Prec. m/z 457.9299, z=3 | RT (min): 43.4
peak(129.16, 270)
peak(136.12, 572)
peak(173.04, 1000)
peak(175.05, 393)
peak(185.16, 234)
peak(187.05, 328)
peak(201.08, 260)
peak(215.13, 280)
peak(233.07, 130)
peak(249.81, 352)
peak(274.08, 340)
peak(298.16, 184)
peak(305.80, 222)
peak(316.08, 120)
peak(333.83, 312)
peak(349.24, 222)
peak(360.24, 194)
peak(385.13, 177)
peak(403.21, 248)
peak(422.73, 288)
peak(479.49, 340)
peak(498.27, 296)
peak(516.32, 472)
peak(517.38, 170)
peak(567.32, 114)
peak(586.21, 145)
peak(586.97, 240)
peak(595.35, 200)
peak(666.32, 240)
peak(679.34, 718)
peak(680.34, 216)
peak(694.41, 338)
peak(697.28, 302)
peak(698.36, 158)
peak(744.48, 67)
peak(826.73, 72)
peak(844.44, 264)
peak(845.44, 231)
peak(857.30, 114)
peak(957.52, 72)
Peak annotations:
173.04	a_2
175.05	y_1
479.49	y_8++
697.28	y_6
422.73	y_7++
215.13	y_2-NH3
844.44	y_7
201.08	b_2
305.80	y_5++
349.24	y_6++
360.24	y_3
298.16	b_3-H2O
698.36	y_6 iso1
586.21	y_10++
316.08	b_3
957.52	y_8
744.48	b_7-H2O
Leading candidate: SLDVIFSHIKGR
Conf.: 99%
Other contenders: -
Modified residues: none | Elemental formula: C62H102N18O17 | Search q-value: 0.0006 | Order not shown by the fragments: S1-L2, H8-I9, K10-G11

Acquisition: Sample from Xenopus laevis. Conditions of this sample: material: egg extract; extract: biotinylated H3.3 N-terminal tail peptide pull-down, streptavidin beads. The digestion used trypsin. Recorded with HCD fragmentation (instrument: Orbitrap Fusion). Expect fragment mass errors of up to 0.5 m/z.